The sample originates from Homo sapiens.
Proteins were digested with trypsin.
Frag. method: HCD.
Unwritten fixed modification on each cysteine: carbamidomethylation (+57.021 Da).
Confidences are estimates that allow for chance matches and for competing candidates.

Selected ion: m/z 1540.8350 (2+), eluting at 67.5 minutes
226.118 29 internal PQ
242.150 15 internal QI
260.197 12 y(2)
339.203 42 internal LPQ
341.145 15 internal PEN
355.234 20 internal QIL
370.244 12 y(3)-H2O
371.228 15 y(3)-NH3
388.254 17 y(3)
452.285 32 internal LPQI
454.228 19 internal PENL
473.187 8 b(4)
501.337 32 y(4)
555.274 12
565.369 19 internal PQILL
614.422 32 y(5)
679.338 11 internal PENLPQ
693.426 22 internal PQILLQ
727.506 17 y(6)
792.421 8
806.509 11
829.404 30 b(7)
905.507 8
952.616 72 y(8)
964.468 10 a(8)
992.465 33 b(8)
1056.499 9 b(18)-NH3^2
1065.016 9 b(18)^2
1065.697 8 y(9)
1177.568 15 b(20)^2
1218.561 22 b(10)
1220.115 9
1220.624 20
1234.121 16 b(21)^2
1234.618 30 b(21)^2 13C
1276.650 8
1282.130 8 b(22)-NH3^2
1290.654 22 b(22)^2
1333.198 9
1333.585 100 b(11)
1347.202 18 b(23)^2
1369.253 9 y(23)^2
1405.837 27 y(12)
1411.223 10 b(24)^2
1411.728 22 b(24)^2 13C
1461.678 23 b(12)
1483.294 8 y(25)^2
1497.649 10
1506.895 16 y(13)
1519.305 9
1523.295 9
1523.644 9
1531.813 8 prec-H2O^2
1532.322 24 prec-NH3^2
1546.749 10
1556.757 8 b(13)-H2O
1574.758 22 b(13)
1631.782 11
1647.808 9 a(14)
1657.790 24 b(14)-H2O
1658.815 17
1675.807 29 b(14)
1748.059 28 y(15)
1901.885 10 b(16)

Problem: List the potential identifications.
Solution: DLDELSRYPEDKITPENLPQILLQLK
Confidence: 99%
Also possible: n/a

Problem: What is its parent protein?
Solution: Matrin-3 (MATR3, P43243), residues 121 to 146.

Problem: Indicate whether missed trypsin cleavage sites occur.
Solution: Total missed: 2 (after R7 and K12).

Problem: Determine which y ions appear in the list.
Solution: y2, y3, y4, y5, y6, y8, y9, y12, y13, y15, y23 and y25.

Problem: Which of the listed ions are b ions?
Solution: b4, b7, b8, b10, b11, b12, b13, b14, b16, b18, b20, b21, b22, b23 and b24.